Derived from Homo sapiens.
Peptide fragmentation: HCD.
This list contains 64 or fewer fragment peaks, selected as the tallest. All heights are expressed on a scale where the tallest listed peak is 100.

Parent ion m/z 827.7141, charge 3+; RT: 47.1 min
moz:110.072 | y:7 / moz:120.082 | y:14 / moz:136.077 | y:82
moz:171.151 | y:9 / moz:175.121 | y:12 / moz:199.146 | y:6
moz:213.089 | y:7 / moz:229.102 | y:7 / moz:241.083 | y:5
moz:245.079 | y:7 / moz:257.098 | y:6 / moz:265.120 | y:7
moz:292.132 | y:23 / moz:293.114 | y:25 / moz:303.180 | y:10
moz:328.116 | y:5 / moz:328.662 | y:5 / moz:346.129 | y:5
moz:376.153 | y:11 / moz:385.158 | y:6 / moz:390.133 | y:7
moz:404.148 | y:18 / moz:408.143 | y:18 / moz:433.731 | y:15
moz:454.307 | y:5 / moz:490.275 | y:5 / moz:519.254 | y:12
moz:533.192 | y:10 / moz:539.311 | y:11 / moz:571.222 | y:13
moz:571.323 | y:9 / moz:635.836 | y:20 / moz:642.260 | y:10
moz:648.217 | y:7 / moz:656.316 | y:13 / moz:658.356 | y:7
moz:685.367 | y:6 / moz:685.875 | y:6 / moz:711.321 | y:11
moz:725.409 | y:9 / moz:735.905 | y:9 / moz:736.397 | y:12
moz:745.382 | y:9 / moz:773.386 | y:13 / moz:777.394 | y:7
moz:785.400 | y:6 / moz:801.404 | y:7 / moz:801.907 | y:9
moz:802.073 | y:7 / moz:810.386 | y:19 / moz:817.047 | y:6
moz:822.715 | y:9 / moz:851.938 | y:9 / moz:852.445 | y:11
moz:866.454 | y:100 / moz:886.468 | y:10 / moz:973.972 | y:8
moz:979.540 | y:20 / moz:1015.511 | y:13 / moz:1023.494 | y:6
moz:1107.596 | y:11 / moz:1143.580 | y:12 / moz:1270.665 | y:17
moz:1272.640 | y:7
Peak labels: 175.121 is y1+ +R | 303.180 is y2+ +Q | 519.254 is y4+ +SE | 656.316 is y5+ +H | 328.662 is y5++ | 866.454 is y7+ +PI | 433.731 is y7++ | 979.540 is y8+ +I | 490.275 is y8++ | 1107.596 is y9+ +Q | 1270.665 is y10+ +Y | 635.836 is y10++ | 685.367 is y11++ +V | 245.079 is ED internal | 265.120 is EY-CO internal | 292.132 is YQ internal | 293.114 is EY internal | 328.116 is DET-H2O internal | 346.129 is DET internal | 390.133 is YED-H2O internal | 408.143 is YED internal | 110.072 is imm(H) | 136.077 is imm(Y) | 685.875 is y11++ iso1
Call: PEYEDETM(ox)TVYQIPIHSEQR [85%]
Calculated mass: 2480.1166 Da
Error: +1.6 ppm
Matched intensity: 54%
Precursor neutral mass: 2480.120 Da